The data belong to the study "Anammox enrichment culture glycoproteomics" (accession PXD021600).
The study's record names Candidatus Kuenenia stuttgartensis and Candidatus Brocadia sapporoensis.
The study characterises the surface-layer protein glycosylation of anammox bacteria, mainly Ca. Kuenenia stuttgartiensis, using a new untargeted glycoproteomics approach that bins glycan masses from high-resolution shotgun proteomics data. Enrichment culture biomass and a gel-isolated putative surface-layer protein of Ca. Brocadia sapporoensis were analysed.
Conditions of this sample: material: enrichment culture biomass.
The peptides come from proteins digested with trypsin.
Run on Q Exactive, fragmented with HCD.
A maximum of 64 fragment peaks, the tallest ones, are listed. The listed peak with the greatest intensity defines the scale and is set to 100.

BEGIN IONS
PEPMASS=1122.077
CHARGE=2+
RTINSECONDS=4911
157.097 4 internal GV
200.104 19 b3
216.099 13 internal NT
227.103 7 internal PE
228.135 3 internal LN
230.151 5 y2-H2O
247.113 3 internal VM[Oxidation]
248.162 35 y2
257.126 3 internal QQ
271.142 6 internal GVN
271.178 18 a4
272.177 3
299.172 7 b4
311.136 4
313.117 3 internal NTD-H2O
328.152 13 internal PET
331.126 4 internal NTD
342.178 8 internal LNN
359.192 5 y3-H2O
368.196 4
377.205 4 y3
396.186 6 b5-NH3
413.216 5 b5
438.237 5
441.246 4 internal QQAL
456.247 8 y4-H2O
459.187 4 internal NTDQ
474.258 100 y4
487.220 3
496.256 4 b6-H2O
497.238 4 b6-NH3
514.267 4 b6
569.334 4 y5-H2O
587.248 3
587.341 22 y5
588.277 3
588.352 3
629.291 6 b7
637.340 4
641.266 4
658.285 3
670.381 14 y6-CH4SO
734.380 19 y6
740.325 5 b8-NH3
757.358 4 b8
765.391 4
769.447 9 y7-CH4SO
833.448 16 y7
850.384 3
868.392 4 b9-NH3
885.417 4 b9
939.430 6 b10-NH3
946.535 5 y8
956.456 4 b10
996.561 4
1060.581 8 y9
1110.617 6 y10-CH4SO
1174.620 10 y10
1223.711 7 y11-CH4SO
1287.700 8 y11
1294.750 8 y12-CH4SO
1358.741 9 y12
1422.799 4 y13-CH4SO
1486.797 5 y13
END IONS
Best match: AAGVNTDQQALNNIVM[Oxidation]LPETK (confidence 0.99)
Modified residues: oxidation on M16
Chemical formula: C94H159N27O34S
Calculated monoisotopic mass: 2242.1263 Da
Share of listed intensity explained: 91%
Bond coverage: 17 of 20
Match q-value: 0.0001
Taxon: Kuenenia stuttgartiensis
Neutral mass: 2242.139 Da
Order taken from the database: A1-G3, T20-K21